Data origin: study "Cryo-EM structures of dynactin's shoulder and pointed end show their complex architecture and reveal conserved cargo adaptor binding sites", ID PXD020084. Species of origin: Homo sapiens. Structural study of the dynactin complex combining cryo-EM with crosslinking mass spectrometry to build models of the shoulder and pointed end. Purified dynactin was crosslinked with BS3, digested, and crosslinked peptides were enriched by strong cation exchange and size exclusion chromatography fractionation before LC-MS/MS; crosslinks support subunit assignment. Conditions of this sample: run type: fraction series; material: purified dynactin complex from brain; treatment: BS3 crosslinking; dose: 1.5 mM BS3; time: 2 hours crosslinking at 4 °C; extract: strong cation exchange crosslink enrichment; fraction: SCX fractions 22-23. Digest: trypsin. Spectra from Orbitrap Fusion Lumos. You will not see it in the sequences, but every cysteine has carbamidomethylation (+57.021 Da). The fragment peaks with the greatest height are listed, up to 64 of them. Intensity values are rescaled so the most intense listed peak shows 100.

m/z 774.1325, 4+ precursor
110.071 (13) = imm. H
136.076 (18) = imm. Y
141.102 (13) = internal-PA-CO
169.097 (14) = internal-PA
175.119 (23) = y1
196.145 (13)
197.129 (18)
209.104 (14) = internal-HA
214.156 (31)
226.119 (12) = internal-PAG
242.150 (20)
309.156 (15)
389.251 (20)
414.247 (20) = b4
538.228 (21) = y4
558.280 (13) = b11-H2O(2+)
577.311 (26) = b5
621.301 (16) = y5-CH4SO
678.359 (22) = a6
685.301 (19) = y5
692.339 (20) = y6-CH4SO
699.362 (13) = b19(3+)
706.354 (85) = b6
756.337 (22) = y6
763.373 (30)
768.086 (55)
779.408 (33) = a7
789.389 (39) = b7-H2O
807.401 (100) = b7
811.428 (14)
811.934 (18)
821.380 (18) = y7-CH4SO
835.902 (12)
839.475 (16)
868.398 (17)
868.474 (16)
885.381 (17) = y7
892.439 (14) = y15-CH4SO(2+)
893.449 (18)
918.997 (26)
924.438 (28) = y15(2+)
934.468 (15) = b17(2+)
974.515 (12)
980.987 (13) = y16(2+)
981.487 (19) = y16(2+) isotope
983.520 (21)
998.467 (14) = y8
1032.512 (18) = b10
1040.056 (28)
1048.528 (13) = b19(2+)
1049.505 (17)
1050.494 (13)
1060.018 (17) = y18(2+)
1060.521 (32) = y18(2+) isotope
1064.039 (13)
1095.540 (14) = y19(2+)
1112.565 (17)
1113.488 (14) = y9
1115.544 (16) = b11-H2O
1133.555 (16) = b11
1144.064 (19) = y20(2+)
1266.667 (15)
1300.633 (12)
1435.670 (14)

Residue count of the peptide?
It contains 27 residues.

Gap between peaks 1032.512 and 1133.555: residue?
Spacing 101.043 -> threonine (T), residue mass 101.048.

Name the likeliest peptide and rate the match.
SRGIYETPAGTILYHAHLDIEAFTM(ox)DR
Conf.: near certain

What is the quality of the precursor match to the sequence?
The calculated m/z comes out at 774.1329, for an error of -0.5 ppm.

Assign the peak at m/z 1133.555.
The signal at m/z 1133.555 corresponds to b11, namely the first 11 residues (SRGIYETPAGT), charge 1+.